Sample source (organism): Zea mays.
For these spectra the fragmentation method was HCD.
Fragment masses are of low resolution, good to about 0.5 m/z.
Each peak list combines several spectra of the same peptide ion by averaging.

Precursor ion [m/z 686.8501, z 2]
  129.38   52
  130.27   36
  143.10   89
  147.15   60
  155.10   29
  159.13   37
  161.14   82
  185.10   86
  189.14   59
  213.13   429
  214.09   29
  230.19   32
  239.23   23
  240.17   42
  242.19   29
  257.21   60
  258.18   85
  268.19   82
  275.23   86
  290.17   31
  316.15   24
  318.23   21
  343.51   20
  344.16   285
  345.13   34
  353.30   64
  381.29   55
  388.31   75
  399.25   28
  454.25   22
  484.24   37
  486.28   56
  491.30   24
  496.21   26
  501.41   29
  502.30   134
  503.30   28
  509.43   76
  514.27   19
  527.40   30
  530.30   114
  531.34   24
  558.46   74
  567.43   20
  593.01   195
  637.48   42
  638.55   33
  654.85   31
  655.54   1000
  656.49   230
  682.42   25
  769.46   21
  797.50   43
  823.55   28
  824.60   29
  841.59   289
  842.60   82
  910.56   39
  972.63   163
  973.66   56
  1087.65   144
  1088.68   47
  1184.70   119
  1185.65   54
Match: STPDMWPGLIQK
Estimated confidence: near certain, 99%
Mods: none
Intensity explained: 60%
Bonds covered: 10 of 11
Order taken from the database: S1-T2
Explained peaks: y1 = 147.15; W immonium = 159.13; a2 = 161.14; b2 = 189.14; y2-H2O = 257.21; a3 or y2-NH3 = 258.18; b3-H2O = 268.19; y2 = 275.23; y3 = 388.31; y4 = 501.41; b5-H2O = 514.27; y5 = 558.46; y10^2+ = 593.01; y6-H2O = 637.48; y6 = 655.54; y6 M+1 = 656.49; b7-H2O = 797.50; y7-H2O = 823.55; y7-NH3 = 824.60; y7 = 841.59; y7 M+1 = 842.60; y8 = 972.63; y8 M+1 = 973.66; y9 = 1087.65; y9 M+1 = 1088.68; y10 = 1184.70; y10 M+1 = 1185.65